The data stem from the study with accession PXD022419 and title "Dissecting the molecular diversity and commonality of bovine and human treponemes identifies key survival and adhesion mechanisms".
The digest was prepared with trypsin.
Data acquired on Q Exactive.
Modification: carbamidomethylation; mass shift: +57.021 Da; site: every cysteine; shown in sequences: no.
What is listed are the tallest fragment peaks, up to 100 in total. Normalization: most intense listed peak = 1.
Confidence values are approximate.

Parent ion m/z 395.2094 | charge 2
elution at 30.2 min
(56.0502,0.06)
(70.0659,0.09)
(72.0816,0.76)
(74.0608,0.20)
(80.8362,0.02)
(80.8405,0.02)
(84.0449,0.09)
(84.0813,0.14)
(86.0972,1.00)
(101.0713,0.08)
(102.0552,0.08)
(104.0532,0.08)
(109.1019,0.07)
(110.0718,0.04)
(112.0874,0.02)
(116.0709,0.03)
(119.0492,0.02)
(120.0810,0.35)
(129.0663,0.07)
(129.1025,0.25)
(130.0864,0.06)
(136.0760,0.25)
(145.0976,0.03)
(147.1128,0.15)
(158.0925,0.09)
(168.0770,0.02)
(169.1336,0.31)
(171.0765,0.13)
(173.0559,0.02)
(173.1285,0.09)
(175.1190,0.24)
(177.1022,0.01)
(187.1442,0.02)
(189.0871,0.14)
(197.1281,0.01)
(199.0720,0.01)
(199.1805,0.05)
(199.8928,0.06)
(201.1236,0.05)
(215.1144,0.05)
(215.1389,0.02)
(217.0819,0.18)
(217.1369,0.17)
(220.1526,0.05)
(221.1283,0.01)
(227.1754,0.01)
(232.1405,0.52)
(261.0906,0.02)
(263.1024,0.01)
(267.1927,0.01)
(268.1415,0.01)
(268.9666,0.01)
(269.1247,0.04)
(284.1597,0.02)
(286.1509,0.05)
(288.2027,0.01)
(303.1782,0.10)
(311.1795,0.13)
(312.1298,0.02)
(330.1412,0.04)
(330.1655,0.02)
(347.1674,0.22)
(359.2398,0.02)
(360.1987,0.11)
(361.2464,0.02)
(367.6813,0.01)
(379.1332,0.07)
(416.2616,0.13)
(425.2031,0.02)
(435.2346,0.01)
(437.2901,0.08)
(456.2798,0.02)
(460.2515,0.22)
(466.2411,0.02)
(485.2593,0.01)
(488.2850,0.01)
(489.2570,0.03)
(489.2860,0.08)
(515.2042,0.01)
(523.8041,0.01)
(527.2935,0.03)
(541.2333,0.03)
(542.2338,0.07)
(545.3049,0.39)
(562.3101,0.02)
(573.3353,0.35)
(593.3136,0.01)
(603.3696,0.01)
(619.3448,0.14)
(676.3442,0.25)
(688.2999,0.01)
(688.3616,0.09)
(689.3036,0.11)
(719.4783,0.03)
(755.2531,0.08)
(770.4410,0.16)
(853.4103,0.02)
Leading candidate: TDLIDGR
Confidence in the match: high
Modifications: none
Chemical formula: C32H56N10O13
Monoisotopic mass: 788.4028 Da
Error: +1.8 ppm
Explained intensity: 35%
Bonds covered: 6 of 6
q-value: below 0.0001
Neutral mass: 788.404 Da
Order taken from the database: none
Peak assignments: immonium L/I (86.0972) | y2 (232.1405) | y5 (573.3353) | y1 (175.1190) | y4 (460.2515) | y3 (347.1674) | a1 (74.0608) | b2 (217.0819) | a2 (189.0871) | y1-NH3 (158.0925) | y6 (688.3616) | y2-NH3 (215.1144) | y3-NH3 (330.1412) | immonium R-NH3 (112.0874) | b3 (330.1655) | b2-H2O (199.0720)